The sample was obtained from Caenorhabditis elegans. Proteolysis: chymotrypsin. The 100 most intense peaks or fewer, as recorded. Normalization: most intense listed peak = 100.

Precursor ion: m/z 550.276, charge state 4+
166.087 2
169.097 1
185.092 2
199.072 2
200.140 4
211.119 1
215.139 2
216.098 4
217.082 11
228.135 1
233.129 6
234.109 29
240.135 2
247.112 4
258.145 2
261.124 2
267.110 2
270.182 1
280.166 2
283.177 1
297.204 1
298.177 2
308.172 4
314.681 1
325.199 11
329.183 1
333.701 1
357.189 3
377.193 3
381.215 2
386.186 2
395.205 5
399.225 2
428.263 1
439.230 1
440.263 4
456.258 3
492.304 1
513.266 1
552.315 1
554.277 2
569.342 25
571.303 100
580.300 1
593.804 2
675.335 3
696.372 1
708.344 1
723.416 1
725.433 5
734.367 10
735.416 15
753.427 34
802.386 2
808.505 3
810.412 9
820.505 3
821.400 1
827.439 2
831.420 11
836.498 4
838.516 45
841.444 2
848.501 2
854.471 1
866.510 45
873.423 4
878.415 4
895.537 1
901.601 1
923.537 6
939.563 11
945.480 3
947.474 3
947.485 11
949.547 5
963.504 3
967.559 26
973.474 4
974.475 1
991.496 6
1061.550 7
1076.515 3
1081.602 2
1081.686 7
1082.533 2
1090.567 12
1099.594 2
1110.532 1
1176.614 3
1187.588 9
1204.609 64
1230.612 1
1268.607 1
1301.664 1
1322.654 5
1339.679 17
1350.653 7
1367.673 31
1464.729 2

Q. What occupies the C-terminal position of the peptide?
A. Methionine, M.

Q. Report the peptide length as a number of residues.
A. Number of residues: 18.

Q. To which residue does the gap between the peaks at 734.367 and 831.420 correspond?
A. Delta = 97.053; match: proline (P) (residue mass 97.053).

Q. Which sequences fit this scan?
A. KEHPDRDLVNYPYPARPM
Certainty: very strong

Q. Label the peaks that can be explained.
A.
b(2)-H2O	240.135
y(2)	247.112
b(2)	258.145
internal-PAR	325.199
b(3)-H2O	377.193
y(3)-NH3	386.186
b(3)	395.205
y(5)-NH3	554.277
y(5)	571.303
b(10)-H2O++	593.804
b(11)-H2O++	675.335
internal-PDRDLV	696.372
y(6)	734.367
y(7)	831.420
b(7)	878.415
a(8)	963.504
b(8)	991.496
b(9)	1090.567
a(10)	1176.614
b(10)-NH3	1187.588
b(10)	1204.609
a(11)	1339.679
b(11)-NH3	1350.653
b(11)	1367.673
b(12)	1464.729